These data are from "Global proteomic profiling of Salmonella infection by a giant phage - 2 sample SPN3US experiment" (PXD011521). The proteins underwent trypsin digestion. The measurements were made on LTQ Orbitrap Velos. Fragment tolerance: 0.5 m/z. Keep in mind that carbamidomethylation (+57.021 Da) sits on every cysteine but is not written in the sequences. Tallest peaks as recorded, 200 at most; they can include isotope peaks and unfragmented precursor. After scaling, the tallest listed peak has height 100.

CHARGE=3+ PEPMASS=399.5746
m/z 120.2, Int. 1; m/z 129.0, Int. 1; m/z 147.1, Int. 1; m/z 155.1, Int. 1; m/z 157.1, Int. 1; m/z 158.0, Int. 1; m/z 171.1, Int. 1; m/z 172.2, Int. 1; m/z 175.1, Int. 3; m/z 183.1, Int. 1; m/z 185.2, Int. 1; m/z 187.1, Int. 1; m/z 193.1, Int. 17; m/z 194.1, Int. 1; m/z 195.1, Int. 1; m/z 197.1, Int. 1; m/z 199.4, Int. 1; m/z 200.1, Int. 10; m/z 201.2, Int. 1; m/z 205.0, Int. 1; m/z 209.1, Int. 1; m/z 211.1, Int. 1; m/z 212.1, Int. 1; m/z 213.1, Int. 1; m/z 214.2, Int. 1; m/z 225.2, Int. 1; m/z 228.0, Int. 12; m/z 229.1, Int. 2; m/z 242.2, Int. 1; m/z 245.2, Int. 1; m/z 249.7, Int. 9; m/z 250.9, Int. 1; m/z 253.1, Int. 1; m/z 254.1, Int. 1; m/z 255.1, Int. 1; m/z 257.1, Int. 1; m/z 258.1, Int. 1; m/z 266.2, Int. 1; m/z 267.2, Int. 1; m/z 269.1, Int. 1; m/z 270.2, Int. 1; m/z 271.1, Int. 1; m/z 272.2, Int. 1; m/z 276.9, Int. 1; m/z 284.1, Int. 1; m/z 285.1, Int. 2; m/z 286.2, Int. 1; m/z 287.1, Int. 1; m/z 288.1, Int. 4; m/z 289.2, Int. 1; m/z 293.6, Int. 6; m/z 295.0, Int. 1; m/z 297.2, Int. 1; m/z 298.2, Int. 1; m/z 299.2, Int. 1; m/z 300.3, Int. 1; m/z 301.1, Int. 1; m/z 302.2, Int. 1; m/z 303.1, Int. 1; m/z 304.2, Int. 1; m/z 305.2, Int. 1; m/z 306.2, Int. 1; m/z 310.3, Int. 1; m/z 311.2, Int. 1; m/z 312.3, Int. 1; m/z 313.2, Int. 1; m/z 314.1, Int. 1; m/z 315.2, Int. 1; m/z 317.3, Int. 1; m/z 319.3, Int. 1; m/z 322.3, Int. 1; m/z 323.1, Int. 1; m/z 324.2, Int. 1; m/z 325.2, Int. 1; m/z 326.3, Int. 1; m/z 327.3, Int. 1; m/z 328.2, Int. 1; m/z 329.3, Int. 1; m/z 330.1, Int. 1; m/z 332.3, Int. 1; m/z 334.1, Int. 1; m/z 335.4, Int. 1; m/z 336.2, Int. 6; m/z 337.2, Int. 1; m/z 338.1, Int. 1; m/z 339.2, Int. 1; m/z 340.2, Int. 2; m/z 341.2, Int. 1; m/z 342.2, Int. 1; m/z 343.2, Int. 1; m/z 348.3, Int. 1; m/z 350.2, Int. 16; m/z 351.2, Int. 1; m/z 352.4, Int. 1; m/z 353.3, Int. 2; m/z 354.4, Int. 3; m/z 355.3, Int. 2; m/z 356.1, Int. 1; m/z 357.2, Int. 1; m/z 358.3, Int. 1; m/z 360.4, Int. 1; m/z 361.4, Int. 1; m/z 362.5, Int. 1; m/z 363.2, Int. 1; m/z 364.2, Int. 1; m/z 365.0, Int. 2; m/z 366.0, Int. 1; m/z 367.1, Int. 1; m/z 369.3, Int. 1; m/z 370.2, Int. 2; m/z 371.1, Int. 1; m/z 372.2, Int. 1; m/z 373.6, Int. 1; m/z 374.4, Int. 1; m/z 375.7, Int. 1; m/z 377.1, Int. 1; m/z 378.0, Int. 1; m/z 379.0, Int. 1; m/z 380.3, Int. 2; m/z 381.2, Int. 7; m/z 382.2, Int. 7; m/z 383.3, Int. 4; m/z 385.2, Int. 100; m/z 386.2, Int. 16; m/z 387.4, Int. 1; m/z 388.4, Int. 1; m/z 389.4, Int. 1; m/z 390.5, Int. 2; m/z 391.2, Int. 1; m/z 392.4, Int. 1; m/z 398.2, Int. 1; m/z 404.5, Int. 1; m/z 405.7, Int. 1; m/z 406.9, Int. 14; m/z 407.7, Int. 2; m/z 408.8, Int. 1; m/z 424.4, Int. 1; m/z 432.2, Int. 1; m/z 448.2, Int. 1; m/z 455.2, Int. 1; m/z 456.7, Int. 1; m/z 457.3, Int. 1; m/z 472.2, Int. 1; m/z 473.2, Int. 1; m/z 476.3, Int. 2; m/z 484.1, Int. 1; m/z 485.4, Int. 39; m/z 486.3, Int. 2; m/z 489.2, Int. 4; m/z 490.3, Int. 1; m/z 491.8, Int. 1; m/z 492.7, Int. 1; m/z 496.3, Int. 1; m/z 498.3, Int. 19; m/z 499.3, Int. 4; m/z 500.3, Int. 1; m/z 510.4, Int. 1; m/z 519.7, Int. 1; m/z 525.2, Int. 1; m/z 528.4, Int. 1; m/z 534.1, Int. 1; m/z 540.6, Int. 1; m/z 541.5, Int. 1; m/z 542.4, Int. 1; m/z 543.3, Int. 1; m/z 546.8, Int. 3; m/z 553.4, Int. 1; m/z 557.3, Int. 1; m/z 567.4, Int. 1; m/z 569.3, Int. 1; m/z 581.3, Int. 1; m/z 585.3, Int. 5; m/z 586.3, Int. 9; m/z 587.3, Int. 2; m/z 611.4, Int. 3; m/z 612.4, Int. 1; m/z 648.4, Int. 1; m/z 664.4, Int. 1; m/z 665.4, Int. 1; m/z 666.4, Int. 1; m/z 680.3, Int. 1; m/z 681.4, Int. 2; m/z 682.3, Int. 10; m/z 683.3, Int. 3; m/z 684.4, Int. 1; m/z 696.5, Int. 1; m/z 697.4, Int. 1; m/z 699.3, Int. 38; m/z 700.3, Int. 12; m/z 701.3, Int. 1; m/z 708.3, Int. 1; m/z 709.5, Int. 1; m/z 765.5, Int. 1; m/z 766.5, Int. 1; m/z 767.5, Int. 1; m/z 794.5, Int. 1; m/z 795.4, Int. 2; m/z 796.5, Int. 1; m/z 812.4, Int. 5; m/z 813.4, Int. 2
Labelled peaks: 175.1 = y1, 193.1 = y3++, 200.1 = a2, 228.0 = b2, 249.7 = y4++, 288.1 = y2, 293.6 = b6++, 350.2 = b7++, 385.2 = y3, 386.2 = y3 M+1, 406.9 = b8++, 485.4 = y9++, 489.2 = b5, 490.3 = b5 M+1, 498.3 = y4, 499.3 = y4 M+1, 586.3 = b6, 587.3 = b6 M+1, 611.4 = y5, 612.4 = y5 M+1, 682.3 = b7-NH3, 683.3 = b7-NH3 M+1, 699.3 = b7, 700.3 = b7 M+1, 795.4 = b8-NH3, 796.5 = b8-NH3 M+1, 812.4 = b8, 813.4 = b8 M+1
Candidates: {"NLGFGPLLPLR": "very high"}
Modified residues: none
Precursor mass error: -4.8 ppm
Matched intensity: 72%
Bonds covered: 7 of 10
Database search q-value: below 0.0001
Neutral mass: 1195.702 Da